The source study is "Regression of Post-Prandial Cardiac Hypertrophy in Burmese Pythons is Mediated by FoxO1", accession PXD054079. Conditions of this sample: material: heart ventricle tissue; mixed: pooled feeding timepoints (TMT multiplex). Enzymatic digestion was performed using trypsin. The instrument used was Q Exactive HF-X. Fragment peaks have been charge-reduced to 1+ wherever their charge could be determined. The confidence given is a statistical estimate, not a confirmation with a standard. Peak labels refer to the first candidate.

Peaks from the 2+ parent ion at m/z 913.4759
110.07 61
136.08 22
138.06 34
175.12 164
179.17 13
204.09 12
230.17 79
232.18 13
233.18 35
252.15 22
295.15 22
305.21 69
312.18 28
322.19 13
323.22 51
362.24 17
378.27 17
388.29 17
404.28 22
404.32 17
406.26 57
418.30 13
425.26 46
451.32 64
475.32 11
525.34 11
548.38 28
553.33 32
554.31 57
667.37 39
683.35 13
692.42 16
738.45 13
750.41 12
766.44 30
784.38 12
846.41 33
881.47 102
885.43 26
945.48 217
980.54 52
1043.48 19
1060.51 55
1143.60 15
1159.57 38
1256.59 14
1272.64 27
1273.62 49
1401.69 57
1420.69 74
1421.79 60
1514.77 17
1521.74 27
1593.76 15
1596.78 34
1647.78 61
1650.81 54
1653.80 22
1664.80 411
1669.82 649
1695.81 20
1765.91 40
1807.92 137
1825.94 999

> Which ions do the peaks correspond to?
y1 175.12 | y2 312.18 | y3 425.26 | y4 554.31 | y5 683.35 | y6 846.41 | y7 945.48 | y8 1060.51 | y9 1159.57 | y10 1273.62 | y11 1420.69 | b1 406.26 | b2 553.33 | b3 667.37 | b4 766.44 | b5 881.47 | b6 980.54 | b7 1143.60 | b8 1272.64 | b9 1401.69 | b10 1514.77 | y2-NH3 295.15 | y8-NH3 1043.48 | y10-NH3 1256.59 | a1 378.27 | a2 525.34 | a4 738.45 | precursor 1825.94 | Imm-H 110.07 | Imm-Y 136.08 | intact tag 305.21

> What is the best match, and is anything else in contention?
[TMTpro]-TFNVDVYEEIHR [99%]

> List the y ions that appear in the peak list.
y1, y2, y3, y4, y5, y6, y7, y8, y9, y10 and y11.

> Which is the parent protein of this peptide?
COP9 signalosome complex subunit 1 (GPS1, A0A9F2WA70), residues 125 to 136.